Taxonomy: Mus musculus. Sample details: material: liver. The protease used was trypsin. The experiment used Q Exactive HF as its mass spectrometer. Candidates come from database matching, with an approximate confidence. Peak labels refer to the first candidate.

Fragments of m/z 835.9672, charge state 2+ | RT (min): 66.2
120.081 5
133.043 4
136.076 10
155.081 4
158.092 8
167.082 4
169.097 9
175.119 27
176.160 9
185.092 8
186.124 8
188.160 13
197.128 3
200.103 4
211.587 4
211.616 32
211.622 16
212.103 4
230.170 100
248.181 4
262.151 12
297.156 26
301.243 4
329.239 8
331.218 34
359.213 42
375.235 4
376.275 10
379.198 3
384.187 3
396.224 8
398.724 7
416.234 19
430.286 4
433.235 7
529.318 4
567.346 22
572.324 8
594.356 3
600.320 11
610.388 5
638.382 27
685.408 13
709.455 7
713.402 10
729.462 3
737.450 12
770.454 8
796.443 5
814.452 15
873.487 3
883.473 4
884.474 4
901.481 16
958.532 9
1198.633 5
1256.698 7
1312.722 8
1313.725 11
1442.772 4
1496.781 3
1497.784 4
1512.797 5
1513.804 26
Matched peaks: 158.092: y1-NH3+, 175.119: y1+, 230.170: cleaved tag, 262.151: y2+, 297.156: internal-PAQ, 331.218: a1+, 359.213: b1+, 375.235: y3+, 384.187: internal-SPAQ, 396.224: internal-PAQV, 416.234: b2+, 572.324: a4+, 600.320: b4+, 685.408: a5+, 713.402: b5+, 770.454: y7+, 796.443: b6-H2O+, 814.452: b6+, 873.487: a7+, 883.473: b7-H2O+, 884.474: b7-H2O+ isotope, 901.481: b7+, 958.532: y9+, 1312.722: y13+, 1313.725: y13+ isotope
Potential peptides: {"[TMT6plex]-EGPSLTSPAQVLSR": "near certain"}
Modifications: a TMT 6/10/11-plex tag on the N-terminus; Theoretical neutral mass: 1669.9202 Da; Precursor error: -0.2 ppm; Share of listed intensity explained: 56%; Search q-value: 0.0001; From protein: Triokinase/FMN cyclase (Tkfc, Q8VC30); Neutral mass: 1669.920 Da; Residues whose order the peaks leave open: P3-S4, P8-V11